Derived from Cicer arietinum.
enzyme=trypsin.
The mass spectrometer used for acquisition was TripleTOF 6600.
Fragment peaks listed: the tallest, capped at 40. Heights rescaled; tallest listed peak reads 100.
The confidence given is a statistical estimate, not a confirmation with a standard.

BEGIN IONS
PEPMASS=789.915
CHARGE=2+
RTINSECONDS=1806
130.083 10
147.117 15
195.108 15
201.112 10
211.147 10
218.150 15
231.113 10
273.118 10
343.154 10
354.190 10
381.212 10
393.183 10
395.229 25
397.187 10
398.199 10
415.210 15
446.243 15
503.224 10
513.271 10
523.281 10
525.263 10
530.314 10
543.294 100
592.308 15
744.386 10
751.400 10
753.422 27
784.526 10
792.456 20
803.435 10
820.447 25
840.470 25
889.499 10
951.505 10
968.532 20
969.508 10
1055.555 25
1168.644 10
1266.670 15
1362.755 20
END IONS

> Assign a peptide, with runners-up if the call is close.
(ac)-SSPPLSQSPLPPMAK (confident)

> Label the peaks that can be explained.
218.150 y2, 393.183 b4-H2O, 395.229 internal SPPL, 446.243 y4, 513.271 internal PLSQS, 543.294 y5, 753.422 y7, 840.470 y8, 951.505 y9-NH3, 968.532 y9, 1055.555 y10, 1168.644 y11, 1362.755 y13